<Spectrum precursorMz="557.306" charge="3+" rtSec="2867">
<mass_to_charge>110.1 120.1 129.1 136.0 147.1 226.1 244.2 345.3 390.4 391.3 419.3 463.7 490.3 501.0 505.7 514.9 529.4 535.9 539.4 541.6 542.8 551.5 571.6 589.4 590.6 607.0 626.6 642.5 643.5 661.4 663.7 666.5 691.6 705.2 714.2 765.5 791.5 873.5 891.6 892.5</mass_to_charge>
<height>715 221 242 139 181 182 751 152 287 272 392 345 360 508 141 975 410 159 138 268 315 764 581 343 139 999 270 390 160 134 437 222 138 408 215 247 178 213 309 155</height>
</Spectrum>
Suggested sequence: [Gln->pyro-Glu]-QGLHAVASSGHLALTPK, probability 0.99
Modified residues: cyclisation to pyroglutamate on the N-terminus; Molecular formula: C74H120N22O22; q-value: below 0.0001; Taxon: Toxoplasma gondii; Precursor neutral mass: 1668.896 Da; Order not fixed by the main ion series: Q1-L3, A7-G10
Labelled peaks:
147.1,y1
244.2,y2
345.3,y3
529.4,y5
642.5,y6
390.4,y7^2+
541.6,y11^2+
626.6,y13^2+
463.7,y14^3+
490.3,b5
589.4,b6
891.6,b10
514.9,b11^2+
571.6,b12^2+
607.0,b13^2+
663.7,b14^2+
714.2,b15^2+
129.1,y1-18
873.5,b10-18
705.2,b15-18^2+
505.7,y10^2+ or b11-18^2+
551.5,precursor-18^3+
110.1,imm. H
643.5,y6 iso1
892.5,b10 iso1

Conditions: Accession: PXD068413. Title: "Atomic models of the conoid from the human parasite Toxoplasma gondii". Sample origin: Toxoplasma gondii. The proteins underwent trypsin digestion. Which instrument? Orbitrap Eclipse. Expect fragment mass errors of up to 0.5 m/z.